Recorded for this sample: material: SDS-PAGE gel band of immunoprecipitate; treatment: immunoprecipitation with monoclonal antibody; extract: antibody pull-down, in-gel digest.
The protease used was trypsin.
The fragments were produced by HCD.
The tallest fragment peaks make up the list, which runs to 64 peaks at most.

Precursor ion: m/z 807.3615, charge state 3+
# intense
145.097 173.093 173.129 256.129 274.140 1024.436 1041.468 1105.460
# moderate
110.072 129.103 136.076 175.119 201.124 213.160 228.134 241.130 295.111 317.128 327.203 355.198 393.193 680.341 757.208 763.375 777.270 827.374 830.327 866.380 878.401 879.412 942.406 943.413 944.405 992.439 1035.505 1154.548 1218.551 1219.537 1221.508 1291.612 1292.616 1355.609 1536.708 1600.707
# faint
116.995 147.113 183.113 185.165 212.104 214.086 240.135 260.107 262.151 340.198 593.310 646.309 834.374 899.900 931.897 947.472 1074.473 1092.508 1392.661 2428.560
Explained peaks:
175.12,y1 +R
262.15,y2 +S
393.19,y3 +M
593.31,y5 +TV
680.34,y6 +S
827.37,y7 +M[Oxidation]
942.41,y8 +D
1105.46,y9 +Y
1218.55,y10 +I
1355.61,y11 +H
1600.71,y14 +GST
866.38,y15^2 +M
931.90,y16^2 +M
1024.44,y19^2 +GGA
173.09,b2 +TA
274.14,b3 +T
763.38,y7-64
878.40,y8-64
1041.47,y9-64
1154.55,y10-64
1291.61,y11-64
1392.66,y12-64
1536.71,y14-64
899.90,y16-64^2
992.44,y19-64^2
256.13,b3-18
355.20,b4-18
145.10,a2
173.13,TV-28 internal
183.11,TV-18 internal
201.12,TV internal
260.11,GAM internal
317.13,GGAM internal
110.07,H immonium
136.08,Y immonium
879.41,y8-64 isotope
1292.62,y11-64 isotope
Best candidate: TATVGGAMMGSTHIYDM[Oxidation]STVMSR [confident, 99%]
Mods: oxidation on M17
Chemical formula: C98H162N28O35S4
Monoisotopic mass: 2419.0640 Da
Explained intensity: 78%
Organism: Homo sapiens
Measured neutral mass: 2419.063 Da
Stretches of unproven order: T1-A2, G5-A7, G10-T12, T19-V20